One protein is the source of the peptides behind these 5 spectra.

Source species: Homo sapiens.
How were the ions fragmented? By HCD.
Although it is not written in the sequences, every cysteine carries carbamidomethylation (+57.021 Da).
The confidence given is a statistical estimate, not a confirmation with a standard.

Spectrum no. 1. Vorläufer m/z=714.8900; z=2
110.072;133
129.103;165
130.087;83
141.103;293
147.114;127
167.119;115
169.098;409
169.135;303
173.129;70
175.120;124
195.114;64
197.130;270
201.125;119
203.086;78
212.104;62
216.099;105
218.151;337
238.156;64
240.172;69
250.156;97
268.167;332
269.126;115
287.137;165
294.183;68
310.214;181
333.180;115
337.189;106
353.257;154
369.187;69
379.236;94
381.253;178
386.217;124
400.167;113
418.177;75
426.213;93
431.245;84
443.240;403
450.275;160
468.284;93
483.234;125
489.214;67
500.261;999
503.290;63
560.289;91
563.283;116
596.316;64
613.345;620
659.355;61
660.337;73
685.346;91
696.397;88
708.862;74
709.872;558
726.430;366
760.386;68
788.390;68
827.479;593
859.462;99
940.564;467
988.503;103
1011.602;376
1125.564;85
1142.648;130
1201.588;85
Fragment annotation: y5 500.26; y6 613.35; y8 827.48; y9 940.56; y4 443.24; y10 1011.60; y7 726.43; b3 287.14; y11 1142.65; y5-NH3 483.23; y3 386.22; y1 175.12; b3-H2O 269.13; b4-H2O 400.17; int SQ 216.10; y4-NH3 426.21; int MA 203.09; b4 418.18; y3-NH3 369.19; b5 489.21; y6-NH3 596.32; int PN 212.10
Likeliest peptide: ASQMALTLLGGPNR (prob. 99%)

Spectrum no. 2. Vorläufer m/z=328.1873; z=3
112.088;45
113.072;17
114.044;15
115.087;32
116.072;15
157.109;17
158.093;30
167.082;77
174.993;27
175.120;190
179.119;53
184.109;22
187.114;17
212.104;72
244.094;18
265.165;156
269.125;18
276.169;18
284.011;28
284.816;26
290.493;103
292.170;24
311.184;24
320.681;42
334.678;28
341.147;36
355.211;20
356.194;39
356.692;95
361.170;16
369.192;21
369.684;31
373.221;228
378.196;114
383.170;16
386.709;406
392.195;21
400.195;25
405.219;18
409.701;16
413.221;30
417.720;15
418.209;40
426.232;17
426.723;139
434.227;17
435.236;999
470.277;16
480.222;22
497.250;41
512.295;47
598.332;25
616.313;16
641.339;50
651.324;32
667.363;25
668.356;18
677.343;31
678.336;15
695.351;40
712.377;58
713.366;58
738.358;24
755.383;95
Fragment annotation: y7^2 435.24; y6^2 386.71; y3 373.22; y1 175.12; y4^2 265.17; y7-NH3^2 426.72; y6-NH3^2 378.20; y7^3 290.49; y6-NH3 755.38; int PN 212.10; y5-NH3 641.34; y4-NH3 512.30; imm(R-NH3) 112.09; y5-H2O^2 320.68; int PNER 497.25; int PNERPT 695.35; y3-NH3 356.19; int PNE 341.15; y1-NH3 158.09; int NER 400.20; int PN-CO 184.11; y3-H2O 355.21; y2 276.17; int NE 244.09; y7-H2O^2 426.23; y1-H2O 157.11; y3^2 187.11
Likeliest peptide: IPNERPTR (prob. 99%)

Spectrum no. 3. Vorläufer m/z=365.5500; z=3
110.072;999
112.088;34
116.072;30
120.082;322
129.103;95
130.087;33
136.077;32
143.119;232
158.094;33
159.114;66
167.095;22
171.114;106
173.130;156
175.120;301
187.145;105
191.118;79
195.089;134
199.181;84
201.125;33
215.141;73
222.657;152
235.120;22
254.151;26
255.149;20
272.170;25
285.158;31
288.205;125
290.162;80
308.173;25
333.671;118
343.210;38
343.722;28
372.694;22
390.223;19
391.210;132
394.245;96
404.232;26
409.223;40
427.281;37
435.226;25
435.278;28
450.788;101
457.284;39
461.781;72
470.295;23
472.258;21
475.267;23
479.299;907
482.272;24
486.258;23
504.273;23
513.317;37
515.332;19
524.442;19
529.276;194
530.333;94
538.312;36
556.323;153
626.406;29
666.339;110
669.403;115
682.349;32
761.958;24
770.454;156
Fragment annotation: imm(H) 110.07; y8^2 479.30; int GL-CO 143.12; y6-NH3 770.45; y4-NH3 556.32; y3^2 222.66; b2 195.09; b4-H2O 391.21; y2 288.21; y5-NH3 669.40; int GL 171.11; int LT-CO 187.15; y7^2 450.79; y6^2 394.25; b3-H2O 290.16; int LT 215.14; b4 409.22; y3-NH3 427.28; imm(R-NH3) 112.09; y5^2 343.72; b7^2 404.23; b3 308.17; y8-H2O^2 470.30; a2 167.10
Likeliest peptide: HGLTLERRL (prob. 90%)

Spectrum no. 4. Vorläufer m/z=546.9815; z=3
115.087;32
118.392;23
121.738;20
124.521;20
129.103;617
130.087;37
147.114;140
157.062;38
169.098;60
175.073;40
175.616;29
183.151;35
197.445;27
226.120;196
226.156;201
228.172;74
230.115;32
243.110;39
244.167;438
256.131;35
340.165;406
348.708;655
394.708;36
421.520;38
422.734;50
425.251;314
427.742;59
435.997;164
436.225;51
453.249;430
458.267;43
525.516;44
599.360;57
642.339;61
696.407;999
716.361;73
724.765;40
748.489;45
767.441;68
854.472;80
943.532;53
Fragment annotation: y6 696.41; y6^2 348.71; y1-H2O 129.10; y2 244.17; int PQNI 453.25; int PQN 340.17; y2-H2O 226.16; int PQ 226.12; y1 147.11; y8 854.47; b2 228.17; y7 767.44; y13^2 642.34; int PA 169.10; y8^2 427.74; y5 599.36; b10 943.53; int SS 175.07; int QN 243.11; int SS-H2O 157.06; y1-NH3 130.09; int PAS 256.13
Likeliest peptide: VKKPASSSSAPQNIPK (prob. 99%)

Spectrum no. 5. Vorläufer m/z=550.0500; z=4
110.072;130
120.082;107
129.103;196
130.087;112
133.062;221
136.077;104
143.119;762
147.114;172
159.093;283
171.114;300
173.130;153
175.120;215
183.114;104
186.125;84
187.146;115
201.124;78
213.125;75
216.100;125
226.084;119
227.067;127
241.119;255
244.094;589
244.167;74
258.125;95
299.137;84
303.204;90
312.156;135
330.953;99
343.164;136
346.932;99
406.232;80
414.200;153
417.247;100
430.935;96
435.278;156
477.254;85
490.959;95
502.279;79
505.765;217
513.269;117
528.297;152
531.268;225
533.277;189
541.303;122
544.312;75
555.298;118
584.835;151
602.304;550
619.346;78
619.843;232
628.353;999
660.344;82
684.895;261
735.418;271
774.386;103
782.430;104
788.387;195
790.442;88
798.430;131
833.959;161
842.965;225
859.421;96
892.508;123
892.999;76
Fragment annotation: y11^2 628.35; a2 143.12; int DQ 244.09; b2 171.11; y13^2 735.42; y12^2 684.90; y11-NH3^2 619.84; y15^2 842.97; y1-H2O 129.10; y1 147.11; y15-H2O^2 833.96; int IS-CO 173.13; b4 414.20; y9^2 528.30; y10^2 584.84; int VDQ 343.16; y7 798.43; imm(H) 110.07; int SQ 216.10; b5 513.27; y1-NH3 130.09; imm(F) 120.08; int IS-H2O 183.11; y4 417.25; y3 303.20; y14-H2O^2 790.44; int TRPF 502.28; y11-H2O^2 619.35; int IS 201.12
Likeliest peptide: AVDQVSQTISLTRPFHNGVK (prob. 99%)

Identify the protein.
Enhancer of mRNA-decapping protein 3 (EDC3, Q96F86).

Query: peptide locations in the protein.
AVDQVSQTISLTRPFHNGVK (27-46), VKKPASSSSAPQNIPK (104-119), IPNERPTR (236-243), HGLTLERRL (297-305), ASQMALTLLGGPNR (312-325).

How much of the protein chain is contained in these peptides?
They account for 67 of the protein's 508 residues (13%).